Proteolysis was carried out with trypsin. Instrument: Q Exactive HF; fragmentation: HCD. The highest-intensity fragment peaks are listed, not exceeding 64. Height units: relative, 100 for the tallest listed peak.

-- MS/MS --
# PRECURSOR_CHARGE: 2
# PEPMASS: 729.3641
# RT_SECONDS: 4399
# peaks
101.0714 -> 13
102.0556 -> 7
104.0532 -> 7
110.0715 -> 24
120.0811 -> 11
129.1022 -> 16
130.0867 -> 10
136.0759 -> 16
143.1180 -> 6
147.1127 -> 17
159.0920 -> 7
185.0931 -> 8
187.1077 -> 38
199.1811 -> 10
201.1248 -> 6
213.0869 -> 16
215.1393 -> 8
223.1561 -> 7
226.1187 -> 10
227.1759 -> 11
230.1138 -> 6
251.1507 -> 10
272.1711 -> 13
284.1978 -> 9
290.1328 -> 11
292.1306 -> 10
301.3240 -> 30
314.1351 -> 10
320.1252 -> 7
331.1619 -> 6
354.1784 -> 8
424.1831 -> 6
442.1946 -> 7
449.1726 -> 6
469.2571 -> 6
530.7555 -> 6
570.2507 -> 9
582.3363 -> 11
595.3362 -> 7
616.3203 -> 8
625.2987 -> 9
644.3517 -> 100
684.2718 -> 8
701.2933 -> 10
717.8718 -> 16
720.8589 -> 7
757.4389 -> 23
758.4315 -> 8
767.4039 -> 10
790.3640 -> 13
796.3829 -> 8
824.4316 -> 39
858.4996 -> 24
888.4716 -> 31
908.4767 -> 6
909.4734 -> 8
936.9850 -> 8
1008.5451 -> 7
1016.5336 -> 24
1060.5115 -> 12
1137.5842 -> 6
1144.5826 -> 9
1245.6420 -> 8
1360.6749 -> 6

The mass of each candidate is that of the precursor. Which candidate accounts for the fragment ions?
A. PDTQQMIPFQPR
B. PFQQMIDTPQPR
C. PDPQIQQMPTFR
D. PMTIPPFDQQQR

A: PDTQQMIPFQPR. Looking at matched b and y ions, we get 13 for A, 2 for B, 3 for C and 1 for D.

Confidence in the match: 99%
Assigned peaks: 644.3517 is y5, 888.4716 is y7, 1016.5336 is y8, 757.4389 is y6, 213.0869 is b2, 272.1711 is y2, 101.0714 is imm(Q), 120.0811 is imm(F), 701.2933 is b6, 314.1351 is b3, 570.2507 is b5, 1144.5826 is y9, 1245.6420 is y10, 684.2718 is b6-NH3, 185.0931 is a2, 442.1946 is b4, 720.8589 is precursor-NH3^2, 104.0532 is imm(M), 1360.6749 is y11, 424.1831 is b4-H2O